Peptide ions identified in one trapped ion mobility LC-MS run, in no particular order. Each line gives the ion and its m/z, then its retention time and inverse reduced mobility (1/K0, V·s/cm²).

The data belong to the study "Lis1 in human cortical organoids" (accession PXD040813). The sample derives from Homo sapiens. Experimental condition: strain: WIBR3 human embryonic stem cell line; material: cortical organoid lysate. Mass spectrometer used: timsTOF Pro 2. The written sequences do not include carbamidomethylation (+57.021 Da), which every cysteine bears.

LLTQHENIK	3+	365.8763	11.2	0.693
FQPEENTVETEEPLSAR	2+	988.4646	42.3	1.083
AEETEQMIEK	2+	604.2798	16.7	0.861
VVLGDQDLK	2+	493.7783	22.2	0.801
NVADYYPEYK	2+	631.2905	35.2	0.879
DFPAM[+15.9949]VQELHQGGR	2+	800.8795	35.1	1.015
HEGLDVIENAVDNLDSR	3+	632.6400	66.1	0.800
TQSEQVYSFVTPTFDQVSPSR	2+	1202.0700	64.0	1.211
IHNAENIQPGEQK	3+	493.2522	9.4	0.759
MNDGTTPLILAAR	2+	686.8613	49.5	0.930
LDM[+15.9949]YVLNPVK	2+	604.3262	43.6	0.896
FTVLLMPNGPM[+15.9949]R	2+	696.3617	58.7	0.938
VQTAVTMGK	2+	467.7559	13.7	0.770
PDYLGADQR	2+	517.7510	19.0	0.808
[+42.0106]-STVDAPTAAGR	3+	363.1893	10.6	0.698
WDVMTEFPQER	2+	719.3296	57.6	0.935
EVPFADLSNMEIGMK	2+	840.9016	71.5	1.025
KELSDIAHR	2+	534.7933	8.5	0.839
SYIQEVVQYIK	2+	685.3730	66.5	0.965
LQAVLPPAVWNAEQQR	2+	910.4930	61.2	1.068
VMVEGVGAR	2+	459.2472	20.5	0.773
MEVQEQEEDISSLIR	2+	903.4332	58.7	1.044
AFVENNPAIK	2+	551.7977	27.0	0.846
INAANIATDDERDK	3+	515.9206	18.9	0.776
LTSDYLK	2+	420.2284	21.0	0.754
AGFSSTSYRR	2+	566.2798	9.3	0.864
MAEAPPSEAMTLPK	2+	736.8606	42.8	0.969
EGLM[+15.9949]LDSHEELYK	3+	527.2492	39.7	0.784
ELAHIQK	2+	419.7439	6.4	0.765
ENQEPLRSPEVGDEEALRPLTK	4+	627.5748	44.4	0.854
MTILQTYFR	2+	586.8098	59.4	0.874
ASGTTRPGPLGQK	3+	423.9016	7.6	0.659